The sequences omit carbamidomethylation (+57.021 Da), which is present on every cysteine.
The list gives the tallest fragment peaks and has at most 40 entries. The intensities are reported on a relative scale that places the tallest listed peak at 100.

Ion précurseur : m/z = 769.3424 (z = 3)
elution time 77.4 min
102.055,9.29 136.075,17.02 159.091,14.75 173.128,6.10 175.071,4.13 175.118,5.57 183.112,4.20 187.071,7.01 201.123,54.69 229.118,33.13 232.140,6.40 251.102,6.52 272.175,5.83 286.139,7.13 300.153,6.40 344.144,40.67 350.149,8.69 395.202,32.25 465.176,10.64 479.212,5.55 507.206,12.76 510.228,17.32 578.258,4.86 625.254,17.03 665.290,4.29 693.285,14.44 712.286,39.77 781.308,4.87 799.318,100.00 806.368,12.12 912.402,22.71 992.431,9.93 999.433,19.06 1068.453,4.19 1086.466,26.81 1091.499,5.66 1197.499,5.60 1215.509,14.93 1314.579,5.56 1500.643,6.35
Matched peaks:
175.118  y1
232.140  y2
395.202  y3
510.228  y4
625.254  y5
712.286  y6
799.318  y7
912.402  y8
999.433  y9
1086.466  y10
1215.509  y11
1314.579  y12
1500.643  y14
229.118  b2
344.144  b3
507.206  b4
693.285  b5
806.368  b6
992.431  b8
1091.499  b9
781.308  y7-H2O
1068.453  y10-H2O
1197.499  y11-H2O
201.123  a2
479.212  a4
665.290  a5
175.071  int(SS)
187.071  int(GE)
286.139  int(GEV)
300.153  int(LGE)
350.149  int(YW)
465.176  int(DYW)
578.258  int(LDYW)
102.055  Imm-E
136.075  Imm-Y
159.091  Imm-W
Best match: DLDYWLGEVESSLSSDDYGR, 0.99
Calculated mass: 2305.0023 Da | Matched intensity: 96% | Backbone bonds with an ion: 17 of 19 | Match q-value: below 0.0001 | Protein: Spectrin alpha chain, non-erythrocytic 1-like (LOC116308157, A0A6P8J9G7) | Neutral mass: 2305.005 Da

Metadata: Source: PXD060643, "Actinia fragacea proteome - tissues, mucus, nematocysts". Taxon: Actinia fragacea. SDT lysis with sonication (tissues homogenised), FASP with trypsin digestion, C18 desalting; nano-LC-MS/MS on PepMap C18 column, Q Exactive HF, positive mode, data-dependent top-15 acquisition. The proteins were cleaved with trypsin. Measurements were performed with Q Exactive HF as the instrument.